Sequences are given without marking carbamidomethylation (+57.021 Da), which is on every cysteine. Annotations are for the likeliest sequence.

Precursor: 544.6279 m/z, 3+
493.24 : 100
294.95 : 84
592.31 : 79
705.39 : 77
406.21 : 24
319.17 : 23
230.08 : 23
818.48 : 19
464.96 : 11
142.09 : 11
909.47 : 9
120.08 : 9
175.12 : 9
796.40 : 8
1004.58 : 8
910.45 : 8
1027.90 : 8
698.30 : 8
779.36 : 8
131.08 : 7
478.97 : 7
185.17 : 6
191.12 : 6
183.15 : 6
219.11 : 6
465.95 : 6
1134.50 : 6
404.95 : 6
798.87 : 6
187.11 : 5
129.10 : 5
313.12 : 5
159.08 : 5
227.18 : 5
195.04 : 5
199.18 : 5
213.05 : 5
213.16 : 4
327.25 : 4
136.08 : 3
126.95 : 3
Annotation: y1 175.12; int(VI-CO) 185.17; int(SV) 187.11; int(IL-CO) 199.18; b2-NH3 213.05; int(VI) 213.16; int(IL) 227.18; b2 230.08; b3-H2O 313.12; y3 319.17; y4 406.21; y5 493.24; y6 592.31; b7-NH3 698.30; y7 705.39; y8 818.48; b9-H2O 909.47; b9-NH3 910.45; y10 1004.58
Top hit: DNTSPISVILVSSGSR
Conf.: near certain
PTMs: none | Monoisotopic mass: 1630.8526 Da | Cleavages seen: 9 of 15 | Protein: GATOR1 complex protein NPRL3 (NPRL3, Q12980) | Protein's organism: Homo sapiens | Order taken from the database: D1-N2, T3-I6, S7-V8, G14-S15

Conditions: The sample was obtained from Homo sapiens. The peptides result from digestion with trypsin. Dissociation method: HCD.